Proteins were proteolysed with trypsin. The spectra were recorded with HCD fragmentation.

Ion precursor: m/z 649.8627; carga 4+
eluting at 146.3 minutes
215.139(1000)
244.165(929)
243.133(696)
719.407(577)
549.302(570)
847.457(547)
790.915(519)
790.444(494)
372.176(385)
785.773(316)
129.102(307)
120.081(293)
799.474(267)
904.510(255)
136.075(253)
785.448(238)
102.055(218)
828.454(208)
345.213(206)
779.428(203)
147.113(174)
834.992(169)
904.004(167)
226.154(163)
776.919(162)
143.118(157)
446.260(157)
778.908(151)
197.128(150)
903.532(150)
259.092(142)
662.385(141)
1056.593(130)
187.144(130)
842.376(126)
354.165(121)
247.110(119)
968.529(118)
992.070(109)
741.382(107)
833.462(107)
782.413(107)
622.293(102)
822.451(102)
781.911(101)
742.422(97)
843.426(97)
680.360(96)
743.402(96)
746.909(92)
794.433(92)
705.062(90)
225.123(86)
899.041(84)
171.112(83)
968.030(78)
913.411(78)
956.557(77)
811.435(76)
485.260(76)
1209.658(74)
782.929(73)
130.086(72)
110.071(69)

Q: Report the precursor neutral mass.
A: The value is 2595.422 Da, the product of (m/z − 1.00728) and 4.

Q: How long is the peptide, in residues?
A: 25 residues in total.

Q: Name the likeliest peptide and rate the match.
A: LEEIEADKAPARASVILAGLGFTPK
Confidence: 99%

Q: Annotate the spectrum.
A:
147.113 y1
244.165 y2
345.213 y3
549.302 y5
662.385 y6
719.407 y7
790.444 y8
903.532 y9
799.474 y16^2
834.992 y17^2
899.041 y18^2
956.557 y19^2
992.070 y20^2
1056.593 y21^2
742.422 y22^3
828.454 y24^3
243.133 b2
372.176 b3
485.260 b4
741.382 b14^2
790.915 b15^2
847.457 b16^2
904.004 b17^2
968.030 b19^2
129.102 y1-18
130.086 y1-17
226.154 y2-18
225.123 b2-18
354.165 b3-18
781.911 b15-18^2
215.139 a2
143.118 int. GL-28
171.112 int. GL
259.092 int. EE
102.055 Imm-E
120.081 Imm-F
782.413 b15-18^2 isotope
904.510 b17^2 isotope
968.529 b19^2 isotope

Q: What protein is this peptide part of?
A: ATP-binding cassette sub-family F member 3 (ABCF3, Q9NUQ8), residues 295 to 319.

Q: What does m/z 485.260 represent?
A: The ion b4 gives the peak at m/z 485.260; it corresponds to the first 4 residues (LEEI), charge 1+.

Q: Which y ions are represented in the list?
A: y1, y2, y3, y5, y6, y7, y8, y9, y16, y17, y18, y19, y20, y21, y22 and y24.

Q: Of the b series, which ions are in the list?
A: b2, b3, b4, b14, b15, b16, b17 and b19.